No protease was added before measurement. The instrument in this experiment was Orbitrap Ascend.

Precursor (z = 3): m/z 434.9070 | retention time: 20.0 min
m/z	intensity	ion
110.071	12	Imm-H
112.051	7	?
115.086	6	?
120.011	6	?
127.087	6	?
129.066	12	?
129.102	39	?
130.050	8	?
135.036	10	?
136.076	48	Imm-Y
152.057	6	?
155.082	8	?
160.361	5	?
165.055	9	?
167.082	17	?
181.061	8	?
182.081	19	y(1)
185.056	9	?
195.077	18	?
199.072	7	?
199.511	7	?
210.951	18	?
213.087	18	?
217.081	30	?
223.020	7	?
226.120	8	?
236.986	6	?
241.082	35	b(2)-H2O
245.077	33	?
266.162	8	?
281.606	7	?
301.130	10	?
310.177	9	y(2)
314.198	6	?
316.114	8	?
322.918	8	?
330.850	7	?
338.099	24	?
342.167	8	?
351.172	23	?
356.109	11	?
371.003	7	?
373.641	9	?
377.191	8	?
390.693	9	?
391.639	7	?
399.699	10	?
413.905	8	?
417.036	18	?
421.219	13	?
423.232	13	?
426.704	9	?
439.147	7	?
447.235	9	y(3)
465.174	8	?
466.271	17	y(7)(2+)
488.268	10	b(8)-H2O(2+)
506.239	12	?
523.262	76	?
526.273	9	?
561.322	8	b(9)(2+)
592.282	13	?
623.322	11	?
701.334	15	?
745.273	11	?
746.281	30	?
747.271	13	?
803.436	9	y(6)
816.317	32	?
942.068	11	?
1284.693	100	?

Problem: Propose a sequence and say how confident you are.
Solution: {"EEIKEKVHKY": "confident"}

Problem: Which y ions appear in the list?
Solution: y1, y2, y3, y6 and y7.

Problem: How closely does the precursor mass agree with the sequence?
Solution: Against the calculated m/z of 434.9066, the error is +0.9 ppm.

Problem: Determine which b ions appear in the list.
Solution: b9.

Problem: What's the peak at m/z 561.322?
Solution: m/z 561.322 is b(9)(2+): the first 9 residues (EEIKEKVHK), charge 2+.